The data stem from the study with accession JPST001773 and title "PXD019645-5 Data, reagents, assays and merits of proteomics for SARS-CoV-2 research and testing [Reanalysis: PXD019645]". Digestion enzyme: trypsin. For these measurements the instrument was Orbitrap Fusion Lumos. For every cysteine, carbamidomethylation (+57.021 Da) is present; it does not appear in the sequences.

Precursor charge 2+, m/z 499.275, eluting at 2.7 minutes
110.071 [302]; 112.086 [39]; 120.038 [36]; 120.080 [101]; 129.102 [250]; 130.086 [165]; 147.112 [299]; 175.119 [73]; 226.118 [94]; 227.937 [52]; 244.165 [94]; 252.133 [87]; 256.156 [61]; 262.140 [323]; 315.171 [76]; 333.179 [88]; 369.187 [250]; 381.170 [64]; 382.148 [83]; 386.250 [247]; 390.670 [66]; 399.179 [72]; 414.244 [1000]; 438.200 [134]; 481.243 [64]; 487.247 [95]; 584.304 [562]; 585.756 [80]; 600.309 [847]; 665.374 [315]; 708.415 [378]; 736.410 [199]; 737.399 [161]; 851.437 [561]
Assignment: RSAVPPGADK
Confidence in the match: 0.99
Mods: none | Formula: C42H72N14O14 | Calculated monoisotopic mass: 996.5352 Da | Explained intensity: 68% | Bonds covered: 5 of 9 | Order taken from the database: R1-V4, P6-G7
Identified fragments: 147.11 [y1] | 262.14 [y2] | 333.18 [y3] | 487.25 [y5] | 584.30 [y6] | 414.24 [b4] | 256.16 [b5++] | 665.37 [b7] | 736.41 [b8] | 851.44 [b9] | 129.10 [y1-H2O] | 130.09 [y1-NH3] | 315.17 [y3-H2O] | 386.25 [a4] | 708.42 [a8] | 226.12 [PGA internal] | 252.13 [PPG internal] | 438.20 [PPGAD internal] | 112.09 [immonium R-NH3]